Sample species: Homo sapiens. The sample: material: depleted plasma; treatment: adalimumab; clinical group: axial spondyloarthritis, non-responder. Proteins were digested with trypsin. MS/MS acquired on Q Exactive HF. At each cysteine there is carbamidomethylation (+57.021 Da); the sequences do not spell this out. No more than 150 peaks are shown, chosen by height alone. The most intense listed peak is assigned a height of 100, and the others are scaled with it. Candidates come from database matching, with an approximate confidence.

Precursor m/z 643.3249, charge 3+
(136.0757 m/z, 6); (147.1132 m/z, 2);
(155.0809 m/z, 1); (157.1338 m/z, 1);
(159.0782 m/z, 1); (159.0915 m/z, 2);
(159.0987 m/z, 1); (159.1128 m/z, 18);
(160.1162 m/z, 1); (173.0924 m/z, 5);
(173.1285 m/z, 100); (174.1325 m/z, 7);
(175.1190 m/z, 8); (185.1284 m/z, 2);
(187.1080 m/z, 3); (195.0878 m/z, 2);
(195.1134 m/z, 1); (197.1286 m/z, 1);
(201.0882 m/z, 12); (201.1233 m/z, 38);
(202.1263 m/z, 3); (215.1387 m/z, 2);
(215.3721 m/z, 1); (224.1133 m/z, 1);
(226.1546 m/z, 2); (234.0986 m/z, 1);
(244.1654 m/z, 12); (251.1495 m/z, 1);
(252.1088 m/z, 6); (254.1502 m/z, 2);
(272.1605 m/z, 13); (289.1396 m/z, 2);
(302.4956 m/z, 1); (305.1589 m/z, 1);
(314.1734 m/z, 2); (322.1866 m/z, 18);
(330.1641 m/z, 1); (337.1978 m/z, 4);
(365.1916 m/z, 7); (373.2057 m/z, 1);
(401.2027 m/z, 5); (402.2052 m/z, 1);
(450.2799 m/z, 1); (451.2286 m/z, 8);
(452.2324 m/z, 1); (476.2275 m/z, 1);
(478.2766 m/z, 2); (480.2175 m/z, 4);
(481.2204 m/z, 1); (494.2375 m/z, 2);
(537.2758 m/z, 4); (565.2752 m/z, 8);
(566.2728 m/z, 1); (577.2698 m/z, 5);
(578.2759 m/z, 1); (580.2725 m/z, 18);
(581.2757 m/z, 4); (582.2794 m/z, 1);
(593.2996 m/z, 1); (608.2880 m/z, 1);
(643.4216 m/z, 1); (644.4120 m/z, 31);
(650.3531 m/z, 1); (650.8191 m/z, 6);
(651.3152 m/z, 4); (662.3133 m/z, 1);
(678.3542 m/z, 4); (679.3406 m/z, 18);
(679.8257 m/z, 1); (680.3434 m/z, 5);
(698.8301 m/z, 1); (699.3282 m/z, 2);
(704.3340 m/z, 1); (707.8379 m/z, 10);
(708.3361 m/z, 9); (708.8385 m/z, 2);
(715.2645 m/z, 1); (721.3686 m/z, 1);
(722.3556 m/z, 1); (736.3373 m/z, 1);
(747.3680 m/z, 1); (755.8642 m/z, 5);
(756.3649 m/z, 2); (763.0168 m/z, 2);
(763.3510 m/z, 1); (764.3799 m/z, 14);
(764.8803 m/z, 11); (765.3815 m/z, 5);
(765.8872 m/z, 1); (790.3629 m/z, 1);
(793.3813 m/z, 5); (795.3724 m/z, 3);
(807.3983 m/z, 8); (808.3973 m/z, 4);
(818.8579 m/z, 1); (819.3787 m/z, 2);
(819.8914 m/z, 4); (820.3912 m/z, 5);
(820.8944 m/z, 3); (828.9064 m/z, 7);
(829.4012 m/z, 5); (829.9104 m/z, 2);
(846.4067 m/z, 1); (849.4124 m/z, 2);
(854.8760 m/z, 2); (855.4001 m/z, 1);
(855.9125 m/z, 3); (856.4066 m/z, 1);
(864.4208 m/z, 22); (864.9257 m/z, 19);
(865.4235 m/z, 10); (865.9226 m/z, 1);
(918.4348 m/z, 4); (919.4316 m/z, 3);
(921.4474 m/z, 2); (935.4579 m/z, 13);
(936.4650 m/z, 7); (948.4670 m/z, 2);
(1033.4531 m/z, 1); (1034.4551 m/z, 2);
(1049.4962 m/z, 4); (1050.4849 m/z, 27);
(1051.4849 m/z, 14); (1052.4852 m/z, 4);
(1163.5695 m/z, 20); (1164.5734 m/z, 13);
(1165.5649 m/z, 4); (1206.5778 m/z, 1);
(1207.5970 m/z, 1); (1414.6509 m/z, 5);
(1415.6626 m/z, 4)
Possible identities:
#1 SLAELGGHLDQQVEEFR | almost certain, 99%
Modifications: none; Precursor error: +4.8 ppm; Bonds covered: 14 of 16; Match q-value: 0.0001; Protein: Apolipoprotein A-IV (APOA4, P06727); Location: 288-304; Protein's organism: Homo sapiens
Peak assignments: 175.1190 is y1+ +R | 322.1866 is y2+ +F | 451.2286 is y3+ +E | 580.2725 is y4+ +E | 679.3406 is y5+ +V | 807.3983 is y6+ +Q | 935.4579 is y7+ +Q | 1050.4849 is y8+ +D | 1163.5695 is y9+ +L | 650.8191 is y10++ +H | 707.8379 is y12++ +GG | 764.3799 is y13++ +L | 828.9064 is y14++ +E | 864.4208 is y15++ +A | 201.1233 is b2+ +SL | 272.1605 is b3+ +A | 401.2027 is b4+ +E | 305.1589 is y2-NH3+ | 662.3133 is y5-NH3+ | 918.4348 is y7-NH3+ | 1033.4531 is y8-NH3+ | 698.8301 is y12-H2O++ | 699.3282 is y12-NH3++ | 755.8642 is y13-NH3++ | 819.8914 is y14-H2O++ | 820.3912 is y14-NH3++ | 855.9125 is y15-NH3++ | 254.1502 is b3-H2O+ | 795.3724 is b15-NH3++ | 173.1285 is a2+ | 244.1654 is a3+ | 373.2057 is a4+ | 157.1338 is internal LA-CO | 173.0924 is internal AE-CO | 185.1284 is internal LA | 195.0878 is internal GH | 201.0882 is internal AE | 251.1495 is internal HL | 252.1088 is internal GGH | 314.1734 is internal LAE | 365.1916 is internal LGGH | 494.2375 is internal HLDQ | 174.1325 is a2+ iso1 | 202.1263 is b2+ iso1 | 402.2052 is b4+ iso1 | 452.2324 is y3+ iso1 | 581.2757 is y4+ iso1 | 582.2794 is y4+ iso2 | 651.3152 is y10++ iso1 | 680.3434 is y5+ iso1 | 708.3361 is y12++ iso1 | 708.8385 is y12++ iso2 | 756.3649 is y13-NH3++ iso1 | 764.8803 is y13++ iso1 | 765.3815 is y13++ iso2 | 765.8872 is y13++ iso3 | 808.3973 is y6+ iso1 | 820.8944 is y14-NH3++ iso1 | 829.4012 is y14++ iso1 | 829.9104 is y14++ iso2 | 856.4066 is y15-NH3++ iso1 | 864.9257 is y15++ iso1 | 865.4235 is y15++ iso2 | 865.9226 is y15++ iso3 | 919.4316 is y7-NH3+ iso1 | 936.4650 is y7+ iso1 | 1051.4849 is y8+ iso1 | 1052.4852 is y8+ iso2 | 1164.5734 is y9+ iso1